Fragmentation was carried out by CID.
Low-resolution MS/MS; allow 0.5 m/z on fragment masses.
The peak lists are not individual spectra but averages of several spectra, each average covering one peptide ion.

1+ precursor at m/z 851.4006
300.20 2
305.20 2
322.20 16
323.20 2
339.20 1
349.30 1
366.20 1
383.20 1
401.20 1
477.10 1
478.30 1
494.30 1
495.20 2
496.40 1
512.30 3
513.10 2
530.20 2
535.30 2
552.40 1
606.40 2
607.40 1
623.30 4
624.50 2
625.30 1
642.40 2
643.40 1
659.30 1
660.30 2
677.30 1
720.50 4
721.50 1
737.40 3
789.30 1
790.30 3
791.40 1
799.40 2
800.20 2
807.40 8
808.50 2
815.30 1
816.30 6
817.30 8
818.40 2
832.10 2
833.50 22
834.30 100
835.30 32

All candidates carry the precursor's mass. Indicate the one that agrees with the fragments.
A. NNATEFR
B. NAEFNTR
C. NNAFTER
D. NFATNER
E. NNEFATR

A, i.e. NNATEFR. b and y ions matched to peaks: 8 for A, 2 for B, 5 for C, 2 for D and 4 for E.

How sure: almost certain, 99%
Fragment ions: 322.20 = y2 | 512.30 = b5-H2O | 623.30 = y5 | 737.40 = y6 | 833.50 = p-H2O | 834.30 = p-NH3